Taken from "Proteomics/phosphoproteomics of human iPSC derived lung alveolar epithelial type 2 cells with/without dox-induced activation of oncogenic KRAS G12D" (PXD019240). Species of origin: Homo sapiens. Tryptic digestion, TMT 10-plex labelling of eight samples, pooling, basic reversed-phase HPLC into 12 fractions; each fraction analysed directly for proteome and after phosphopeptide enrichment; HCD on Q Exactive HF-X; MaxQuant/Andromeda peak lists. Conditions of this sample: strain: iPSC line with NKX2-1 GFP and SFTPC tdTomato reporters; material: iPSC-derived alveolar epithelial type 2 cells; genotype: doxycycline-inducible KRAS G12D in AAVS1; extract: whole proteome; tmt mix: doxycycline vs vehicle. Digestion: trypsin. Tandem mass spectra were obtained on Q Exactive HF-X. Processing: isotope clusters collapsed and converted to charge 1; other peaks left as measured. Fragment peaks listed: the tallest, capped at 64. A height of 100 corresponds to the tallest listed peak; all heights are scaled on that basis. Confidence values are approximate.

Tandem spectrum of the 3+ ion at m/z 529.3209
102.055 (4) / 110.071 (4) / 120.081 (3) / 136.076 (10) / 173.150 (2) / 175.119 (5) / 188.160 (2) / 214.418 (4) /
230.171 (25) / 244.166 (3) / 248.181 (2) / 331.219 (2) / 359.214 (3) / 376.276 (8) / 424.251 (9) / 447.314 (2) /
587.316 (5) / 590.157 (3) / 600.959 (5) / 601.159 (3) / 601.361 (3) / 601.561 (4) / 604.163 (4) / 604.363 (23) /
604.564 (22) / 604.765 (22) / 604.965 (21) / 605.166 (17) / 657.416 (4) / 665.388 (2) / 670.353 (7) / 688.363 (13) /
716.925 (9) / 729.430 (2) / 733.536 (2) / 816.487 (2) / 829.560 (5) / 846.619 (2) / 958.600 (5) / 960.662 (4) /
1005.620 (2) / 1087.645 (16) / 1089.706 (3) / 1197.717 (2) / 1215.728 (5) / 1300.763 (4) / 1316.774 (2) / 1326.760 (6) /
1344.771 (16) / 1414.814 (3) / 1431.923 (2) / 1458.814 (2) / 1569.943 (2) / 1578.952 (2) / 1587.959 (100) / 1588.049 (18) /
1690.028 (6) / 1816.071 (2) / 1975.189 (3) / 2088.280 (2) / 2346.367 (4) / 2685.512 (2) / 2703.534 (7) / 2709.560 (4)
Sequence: [TMT6plex]-LEK[TMT6plex]ELPWGR [highly likely]
Modified residues: a TMT 6/10/11-plex tag on the N-terminus and a TMT 6/10/11-plex tag on K3 | Calculated mass: 1584.9394 Da | Bond coverage: 3 of 8 | Source protein: Zinc finger and SCAN domain-containing protein 25 (ZSCAN25, Q6NSZ9) | Protein's organism: Homo sapiens | Order not shown by the fragments: L1-K3, L5-G8
Ion assignments: {"175.119": "y1", "829.560": "b3", "958.600": "b4", "102.055": "Imm-E", "230.171": "tag ion"}